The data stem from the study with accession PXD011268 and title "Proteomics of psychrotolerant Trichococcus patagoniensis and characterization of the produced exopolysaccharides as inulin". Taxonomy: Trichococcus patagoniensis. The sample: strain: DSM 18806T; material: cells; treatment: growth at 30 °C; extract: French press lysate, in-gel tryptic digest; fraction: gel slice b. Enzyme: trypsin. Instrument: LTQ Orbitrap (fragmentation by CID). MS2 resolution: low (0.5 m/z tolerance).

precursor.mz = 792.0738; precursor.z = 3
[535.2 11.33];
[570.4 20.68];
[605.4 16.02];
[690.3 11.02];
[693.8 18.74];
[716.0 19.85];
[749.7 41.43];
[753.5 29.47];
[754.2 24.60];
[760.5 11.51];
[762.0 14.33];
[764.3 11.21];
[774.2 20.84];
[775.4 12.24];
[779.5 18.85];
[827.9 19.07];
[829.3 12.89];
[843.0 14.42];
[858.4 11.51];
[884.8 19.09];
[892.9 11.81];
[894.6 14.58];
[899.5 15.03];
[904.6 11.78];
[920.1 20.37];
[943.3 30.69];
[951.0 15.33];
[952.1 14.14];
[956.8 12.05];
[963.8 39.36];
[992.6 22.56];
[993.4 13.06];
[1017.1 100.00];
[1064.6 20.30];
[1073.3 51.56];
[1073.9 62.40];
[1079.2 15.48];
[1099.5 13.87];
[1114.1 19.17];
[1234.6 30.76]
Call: KAAGEVPGFVLAGWDGELETEAK
Confidence: highly likely, 90%
Close rivals: none
PTMs: none | Bond coverage: 6 of 22 | Protein: Proline--tRNA ligase (proS, A0A2T5I971) | Taxon: Trichococcus patagoniensis | Observed mass: 2373.200 Da | Stretches of unproven order: K1-L11, G13-D15, G16-E17, T20-K23
Peak identities:
y6	690.3
y11	1234.6
b11++	535.2
b15++	749.7
b17++	843.0
b18++	899.5
b19++	963.8
y8-H2O	858.4
b21++ or y21-H2O++	1079.2